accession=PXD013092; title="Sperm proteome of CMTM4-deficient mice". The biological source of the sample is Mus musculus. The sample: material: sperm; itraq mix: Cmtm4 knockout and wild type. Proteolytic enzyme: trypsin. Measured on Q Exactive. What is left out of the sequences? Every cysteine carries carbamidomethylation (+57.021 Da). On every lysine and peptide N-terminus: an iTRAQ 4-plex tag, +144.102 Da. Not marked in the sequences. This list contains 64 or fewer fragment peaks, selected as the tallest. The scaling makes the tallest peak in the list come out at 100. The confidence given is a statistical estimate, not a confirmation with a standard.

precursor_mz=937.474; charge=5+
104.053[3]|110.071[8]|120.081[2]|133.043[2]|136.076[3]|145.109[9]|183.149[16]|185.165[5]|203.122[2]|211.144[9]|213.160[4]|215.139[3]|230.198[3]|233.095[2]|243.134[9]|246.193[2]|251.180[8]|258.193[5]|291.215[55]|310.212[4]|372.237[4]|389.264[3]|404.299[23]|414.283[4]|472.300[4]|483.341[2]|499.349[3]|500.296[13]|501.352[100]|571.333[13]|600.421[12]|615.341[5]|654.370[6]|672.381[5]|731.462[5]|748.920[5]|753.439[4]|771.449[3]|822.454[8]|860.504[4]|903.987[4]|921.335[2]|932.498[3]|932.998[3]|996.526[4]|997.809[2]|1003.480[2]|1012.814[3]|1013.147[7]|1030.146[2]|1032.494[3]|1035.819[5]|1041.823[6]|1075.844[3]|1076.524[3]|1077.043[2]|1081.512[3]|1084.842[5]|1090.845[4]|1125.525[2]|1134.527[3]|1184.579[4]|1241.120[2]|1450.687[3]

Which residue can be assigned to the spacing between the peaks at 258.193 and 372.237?
The gap equals 114.044 and corresponds to asparagine (N), which has a residue mass of 114.043.

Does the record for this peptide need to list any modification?
Nope.

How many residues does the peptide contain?
39 residues.

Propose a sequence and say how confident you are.
LNQATVTSNRPGLFYGQCSEICGSNHSFMPIVLEMVPLK
Est. probability: 99%

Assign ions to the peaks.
{"y1": 291.215, "y2": 404.299, "y3": 501.352, "y3^2+": 251.180, "y4": 600.421, "y5": 731.462, "y6": 860.504, "b1": 258.193, "b2": 372.237, "b3": 500.296, "b4": 571.333, "b5": 672.381, "b6": 771.449, "b10^2+": 615.341, "b13^2+": 748.920, "b14^2+": 822.454, "b15^2+": 903.987, "b16^2+": 932.498, "b17^2+": 996.526, "b20^2+": 1184.579, "b21^2+": 1241.120, "b26^3+": 1012.814, "b27^3+": 1041.823, "b28^3+": 1090.845, "b29^3+": 1134.527, "y3-H2O": 483.341, "b5-H2O": 654.370, "b6-H2O": 753.439, "a1": 230.198, "a3": 472.300, "PI-CO internal": 183.149, "IV-CO internal": 185.165, "PI internal": 211.144, "IV internal": 213.160, "EI-CO internal": 215.139, "EI internal": 243.134, "PIV internal": 310.212, "M immonium": 104.053, "H immonium": 110.071, "F immonium": 120.081, "C(cam) immonium": 133.043, "Y immonium": 136.076, "cleaved tag": 145.109, "b16^2+ isotope": 932.998, "b26^3+ isotope": 1013.147}

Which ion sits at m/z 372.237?
The ion observed at m/z 372.237 is b2. It represents the first 2 residues (LN), charge 1+.

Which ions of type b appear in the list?
b1, b2, b3, b4, b5, b6, b10, b13, b14, b15, b16, b17, b20, b21, b26, b27, b28 and b29.

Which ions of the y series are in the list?
y1, y2, y3, y4, y5 and y6.